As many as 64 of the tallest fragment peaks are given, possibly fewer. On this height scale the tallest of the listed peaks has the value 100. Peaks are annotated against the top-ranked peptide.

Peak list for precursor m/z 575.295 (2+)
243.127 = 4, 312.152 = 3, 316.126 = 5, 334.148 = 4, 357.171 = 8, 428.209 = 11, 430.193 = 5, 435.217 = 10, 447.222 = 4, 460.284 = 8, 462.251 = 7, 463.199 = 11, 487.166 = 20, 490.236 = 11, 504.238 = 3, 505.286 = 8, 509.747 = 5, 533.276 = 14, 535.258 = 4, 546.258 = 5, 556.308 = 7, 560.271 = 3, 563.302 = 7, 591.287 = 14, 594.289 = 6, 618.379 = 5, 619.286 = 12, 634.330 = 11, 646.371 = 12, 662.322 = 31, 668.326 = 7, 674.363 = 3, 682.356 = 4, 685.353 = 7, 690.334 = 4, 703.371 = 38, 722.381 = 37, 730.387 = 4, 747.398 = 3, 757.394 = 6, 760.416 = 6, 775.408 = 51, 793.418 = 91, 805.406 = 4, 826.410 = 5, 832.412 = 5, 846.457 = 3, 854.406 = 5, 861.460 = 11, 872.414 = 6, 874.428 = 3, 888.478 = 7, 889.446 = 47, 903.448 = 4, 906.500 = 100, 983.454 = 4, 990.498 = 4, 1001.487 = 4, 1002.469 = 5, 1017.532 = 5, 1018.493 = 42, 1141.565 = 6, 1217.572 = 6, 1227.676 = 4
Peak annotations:
- 447.222: y(3) +WEL
- 594.289: y(4) +F
- 722.381: y(5) +K
- 793.418: y(6) +A
- 906.500: y(7) +L
- 357.171: b(3) +DQL
- 428.209: b(4) +A
- 556.308: b(5) +K
- 703.371: b(6) +F
- 889.446: b(7) +W
- 1018.493: b(8) +E
- 509.747: b(8)^2
- 243.127: y(2)-H2O
- 775.408: y(6)-H2O
- 888.478: y(7)-H2O
- 1017.532: y(8)-NH3
- 685.353: b(6)-H2O
- 872.414: b(7)-NH3
- 861.460: a(7)
- 990.498: a(8)
- 316.126: internal-WE
- 334.148: internal-FW
- 460.284: internal-LAKF
- 462.251: internal-KFW
- 463.199: internal-FWE
- 533.276: internal-AKFW
- 591.287: internal-KFWE
Proposed sequence: DQLAKFWEL
ID confidence: possible, 50%
Also possible: DQIAKFWEI [possible, 50%]
I/L variants: identical fragment masses.

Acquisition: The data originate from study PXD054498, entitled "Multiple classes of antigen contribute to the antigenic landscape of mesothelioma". Biological source: Homo sapiens. Sample conditions: material: pleural effusion cells; clinical group: epithelioid malignant pleural mesothelioma; extract: HLA class I peptides (W6/32 immunoprecipitation). The peptides were measured without protease digestion. Spectrometer: Bruker Daltonics timsTOF series.